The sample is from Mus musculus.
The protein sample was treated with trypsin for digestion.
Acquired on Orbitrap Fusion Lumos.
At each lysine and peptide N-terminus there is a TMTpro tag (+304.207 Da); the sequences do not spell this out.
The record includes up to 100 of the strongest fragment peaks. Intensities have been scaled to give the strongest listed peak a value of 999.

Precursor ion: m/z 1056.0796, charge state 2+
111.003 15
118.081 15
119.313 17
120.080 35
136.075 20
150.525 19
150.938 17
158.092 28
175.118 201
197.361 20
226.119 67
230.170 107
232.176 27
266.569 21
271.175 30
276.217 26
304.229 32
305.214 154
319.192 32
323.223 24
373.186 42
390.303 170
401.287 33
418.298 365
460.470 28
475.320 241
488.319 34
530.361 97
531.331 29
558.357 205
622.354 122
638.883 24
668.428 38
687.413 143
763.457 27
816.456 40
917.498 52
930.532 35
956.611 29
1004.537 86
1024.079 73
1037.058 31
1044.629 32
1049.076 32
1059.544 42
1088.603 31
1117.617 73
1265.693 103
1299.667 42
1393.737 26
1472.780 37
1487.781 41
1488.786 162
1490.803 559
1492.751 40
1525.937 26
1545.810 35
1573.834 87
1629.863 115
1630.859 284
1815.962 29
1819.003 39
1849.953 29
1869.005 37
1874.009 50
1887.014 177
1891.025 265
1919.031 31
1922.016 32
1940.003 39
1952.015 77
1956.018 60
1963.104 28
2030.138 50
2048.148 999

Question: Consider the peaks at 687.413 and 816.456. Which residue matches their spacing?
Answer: The spacing comes out at 129.043. That corresponds to glutamate (E), residue mass 129.043.

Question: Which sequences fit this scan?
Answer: LGM(ox)PQFLSTEAQSLLR
ID confidence: 0.99

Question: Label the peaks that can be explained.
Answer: [(175.118, "y1 +R"), (401.287, "y3 +LL"), (488.319, "y4 +S"), (687.413, "y6 +AQ"), (816.456, "y7 +E"), (917.498, "y8 +T"), (1004.537, "y9 +S"), (1117.617, "y10 +L"), (418.298, "b1 +L"), (475.320, "b2 +G"), (622.354, "b3 +M(ox)"), (158.092, "y1-NH3"), (271.175, "y2-NH3"), (1472.780, "y13-NH3"), (1629.863, "y15-CH4SO"), (558.357, "b3-CH4SO"), (930.532, "b6-CH4SO"), (1919.031, "b15-H2O"), (390.303, "a1"), (1024.079, "precursor-CH4SO²⁺"), (373.186, "internal PQF"), (120.080, "immonium F"), (305.214, "intact tag")]